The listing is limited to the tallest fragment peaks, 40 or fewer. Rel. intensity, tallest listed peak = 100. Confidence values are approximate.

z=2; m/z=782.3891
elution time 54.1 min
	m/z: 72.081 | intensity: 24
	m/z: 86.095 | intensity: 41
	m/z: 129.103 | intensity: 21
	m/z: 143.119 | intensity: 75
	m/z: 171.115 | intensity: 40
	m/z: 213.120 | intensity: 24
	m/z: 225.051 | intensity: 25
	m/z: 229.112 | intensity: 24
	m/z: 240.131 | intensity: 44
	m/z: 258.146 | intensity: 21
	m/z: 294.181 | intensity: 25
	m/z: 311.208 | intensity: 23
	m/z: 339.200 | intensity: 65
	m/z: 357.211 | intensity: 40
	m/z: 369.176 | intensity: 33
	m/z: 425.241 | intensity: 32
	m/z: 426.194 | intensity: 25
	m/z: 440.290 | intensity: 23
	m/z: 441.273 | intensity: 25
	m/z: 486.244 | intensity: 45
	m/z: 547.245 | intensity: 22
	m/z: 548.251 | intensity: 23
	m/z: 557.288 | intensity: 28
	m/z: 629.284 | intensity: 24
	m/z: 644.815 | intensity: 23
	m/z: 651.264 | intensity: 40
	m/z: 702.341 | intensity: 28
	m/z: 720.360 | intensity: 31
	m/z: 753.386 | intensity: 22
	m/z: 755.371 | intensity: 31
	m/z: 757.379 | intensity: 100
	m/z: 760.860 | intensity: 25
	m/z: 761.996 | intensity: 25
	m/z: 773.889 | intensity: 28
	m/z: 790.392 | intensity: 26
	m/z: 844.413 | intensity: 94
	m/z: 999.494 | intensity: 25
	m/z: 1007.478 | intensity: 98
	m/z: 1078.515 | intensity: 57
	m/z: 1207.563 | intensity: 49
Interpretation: GISVEAYSPLGGGDNK
Est. probability: 99%
Next best: none
Formula: C67H106N18O25 | Matched intensity: 61% | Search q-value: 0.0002 | Source protein: Putative NAD(P)H-dependent oxidoreductase 1 (L484_012247, W9RMY9) | Location: 206-221 | Neutral mass: 1562.764 Da | Order taken from the database: G1-I2, P9-L10, G11-K16
Assignments: 72.081 immonium V, 86.095 immonium L/I, 129.103 y(1)-H2O, 143.119 a(2), 171.115 b(2), 240.131 b(3)-H2O, 258.146 b(3), 339.200 b(4)-H2O, 357.211 b(4), 547.245 y(6), 557.288 b(6), 644.815 y(13)-H2O++, 702.341 b(7)-H2O, 720.360 b(7), 757.379 y(8), 844.413 y(9), 1007.478 y(10), 1078.515 y(11), 1207.563 y(12)

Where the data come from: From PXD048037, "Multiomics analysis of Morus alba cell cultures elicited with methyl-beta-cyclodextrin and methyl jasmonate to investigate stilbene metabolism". This one is from Morus alba. Recorded for this sample: material: suspension culture cells; extract: total protein, phenol extraction, tryptic digest; time: 72 h. The sample was digested using trypsin. MS/MS on 6550 iFunnel Q-TOF LC/MS, fragmentation by CID.